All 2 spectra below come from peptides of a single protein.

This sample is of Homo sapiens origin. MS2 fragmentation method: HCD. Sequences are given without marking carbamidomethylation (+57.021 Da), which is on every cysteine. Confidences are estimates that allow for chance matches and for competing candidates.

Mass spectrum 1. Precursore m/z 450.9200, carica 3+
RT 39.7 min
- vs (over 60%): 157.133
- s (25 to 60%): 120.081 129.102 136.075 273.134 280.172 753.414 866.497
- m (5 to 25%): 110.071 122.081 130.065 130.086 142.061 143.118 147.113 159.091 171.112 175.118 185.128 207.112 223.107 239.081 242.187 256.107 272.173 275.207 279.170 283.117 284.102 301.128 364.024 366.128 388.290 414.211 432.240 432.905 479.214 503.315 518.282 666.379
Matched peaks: a2 = 157.133, y6 = 753.414, int(NW-CO) = 273.134, y1-H2O = 129.102, imm. Y = 136.075, y7 = 866.497, int(SYD) = 366.128, b2 = 185.128, imm. W = 159.091, int(NW) = 301.128, y1 = 147.113, y3 = 388.290, int(INW) = 414.211, y5 = 666.379, int(ISYD) = 479.214, y1-NH3 = 130.086, y2 = 275.207, y4 = 503.315, int(LK) = 242.187, y8-NH3++ = 518.282
First choice: AINWISYDLKK
Confidence: probable, 90%

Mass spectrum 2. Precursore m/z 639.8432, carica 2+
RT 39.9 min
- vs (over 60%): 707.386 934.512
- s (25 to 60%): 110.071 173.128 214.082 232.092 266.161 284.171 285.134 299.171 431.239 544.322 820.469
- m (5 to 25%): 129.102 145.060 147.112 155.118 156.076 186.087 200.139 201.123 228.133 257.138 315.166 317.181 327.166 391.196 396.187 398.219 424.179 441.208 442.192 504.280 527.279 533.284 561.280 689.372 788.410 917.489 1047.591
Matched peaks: y5 = 707.386, y7 = 934.512, y2 = 284.171, b3 = 232.092, y2-H2O = 266.161, y3 = 431.239, int(FH) = 285.134, y6 = 820.469, b3-H2O = 214.082, y4 = 544.322, imm. H = 110.071, int(SI-CO) = 173.128, int(IN) = 228.133, int(YLFH) = 561.280, int(IN-CO) = 200.139, b5-NH3 = 442.192, b2 = 145.060, b4-H2O = 327.166, y7-NH3 = 917.489, int(NIY) = 391.196, y1-H2O = 129.102, b5-H2O = 441.208, y1 = 147.112, int(INIY) = 504.280, int(SIN) = 315.166, int(LFH) = 398.219, int(SI) = 201.123, y8 = 1047.591, int(FH-CO) = 257.138
First choice: SGSINIYLFHK
Confidence: confident, 99%

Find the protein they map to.
Ectoderm-neural cortex protein 1 (ENC1, O14682).

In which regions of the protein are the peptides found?
SGSINIYLFHK (15-25), AINWISYDLKK (214-224).

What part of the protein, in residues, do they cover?
Out of 589 residues, 22; that is 4%.